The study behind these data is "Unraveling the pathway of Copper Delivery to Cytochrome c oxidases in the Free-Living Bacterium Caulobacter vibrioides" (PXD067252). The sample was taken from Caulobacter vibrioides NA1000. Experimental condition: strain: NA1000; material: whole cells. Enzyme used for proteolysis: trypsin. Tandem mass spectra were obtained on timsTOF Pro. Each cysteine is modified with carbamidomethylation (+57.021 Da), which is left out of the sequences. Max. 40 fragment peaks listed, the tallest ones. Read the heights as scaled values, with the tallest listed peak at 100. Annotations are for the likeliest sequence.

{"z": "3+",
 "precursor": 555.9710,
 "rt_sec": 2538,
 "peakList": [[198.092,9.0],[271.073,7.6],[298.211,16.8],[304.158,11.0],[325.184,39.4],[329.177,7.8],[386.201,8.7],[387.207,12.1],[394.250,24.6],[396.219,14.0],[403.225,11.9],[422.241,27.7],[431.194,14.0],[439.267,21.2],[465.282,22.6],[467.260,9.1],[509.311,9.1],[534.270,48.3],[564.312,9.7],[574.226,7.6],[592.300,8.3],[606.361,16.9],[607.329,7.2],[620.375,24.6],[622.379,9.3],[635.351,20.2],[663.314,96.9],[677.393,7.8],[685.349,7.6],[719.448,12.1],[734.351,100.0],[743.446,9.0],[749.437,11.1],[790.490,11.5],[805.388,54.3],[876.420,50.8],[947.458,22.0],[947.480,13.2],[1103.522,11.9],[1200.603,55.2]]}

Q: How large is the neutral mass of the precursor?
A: Evaluating 3 × (m/z − 1.00728) gives 1664.891 Da.

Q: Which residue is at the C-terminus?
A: Arginine, symbol R.

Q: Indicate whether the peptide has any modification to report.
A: Modifications to report: none.

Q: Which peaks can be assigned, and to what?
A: {"304.16": "y2", "403.23": "y3", "534.27": "y4", "663.31": "y5", "734.35": "y6", "805.39": "y7", "876.42": "y8", "947.46": "y9", "1200.60": "y12", "298.21": "b3", "620.38": "b7", "719.45": "b8", "790.49": "b9", "386.20": "y3-NH3", "592.30": "y12-NH3++", "325.18": "int APGV", "422.24": "int PAPGV", "431.19": "int AEMV", "467.26": "int PGVAAA"}

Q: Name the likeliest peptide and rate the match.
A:
* LAIPAPGVAAAAEMVER, confident

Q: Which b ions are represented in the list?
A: b3, b7, b8 and b9.

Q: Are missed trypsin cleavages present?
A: None.

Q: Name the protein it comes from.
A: DNA polymerase III, delta' subunit (CCNA_01899, A0A0H3C919), residues 180 to 196.